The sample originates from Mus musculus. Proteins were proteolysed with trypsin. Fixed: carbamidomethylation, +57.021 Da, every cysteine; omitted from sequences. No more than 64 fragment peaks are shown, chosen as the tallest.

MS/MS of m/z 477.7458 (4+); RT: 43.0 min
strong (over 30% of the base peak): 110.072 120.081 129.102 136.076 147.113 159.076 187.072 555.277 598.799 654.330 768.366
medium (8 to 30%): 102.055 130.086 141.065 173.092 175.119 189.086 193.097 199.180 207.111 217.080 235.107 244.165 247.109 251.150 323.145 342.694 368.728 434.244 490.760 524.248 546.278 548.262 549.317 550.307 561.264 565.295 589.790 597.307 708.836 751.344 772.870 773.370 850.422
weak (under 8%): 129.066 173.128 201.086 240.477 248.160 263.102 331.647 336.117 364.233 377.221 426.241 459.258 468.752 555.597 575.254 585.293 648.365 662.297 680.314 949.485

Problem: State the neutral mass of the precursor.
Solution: 1906.954 Da, calculated as (m/z − 1.00728) × 4.

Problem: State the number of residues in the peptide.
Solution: Number of residues: 17.

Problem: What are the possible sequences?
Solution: IIHGAGYSEEDKRGFTK [secure, 99%]

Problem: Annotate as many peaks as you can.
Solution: y1 147.11; y2 248.16; y6^2 368.73; y7^2 426.24; y8^2 490.76; y9^2 555.28; y10^2 598.80; y12^2 708.84; y14^2 772.87; y15^3 561.26; b3 364.23; b6 549.32; y1-H2O 129.10; y1-NH3 130.09; y3-H2O 377.22; y4-H2O 434.24; y9-H2O^2 546.28; y10-H2O^2 589.79; a2 199.18; int(GA) 129.07; int(SE-CO) 189.09; int(SE) 217.08; int(IH) 251.15; int(HGAG) 323.15; imm E 102.06; imm H 110.07; imm F 120.08; imm Y 136.08; y14^2 13C 773.37

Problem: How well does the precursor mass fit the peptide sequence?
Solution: Computed m/z 477.7457, giving +0.2 ppm error.

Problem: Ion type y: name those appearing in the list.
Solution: y1, y2, y6, y7, y8, y9, y10, y12, y14 and y15.

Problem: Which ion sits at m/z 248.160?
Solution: The signal at m/z 248.160 corresponds to y2, namely the last 2 residues (TK), charge 1+.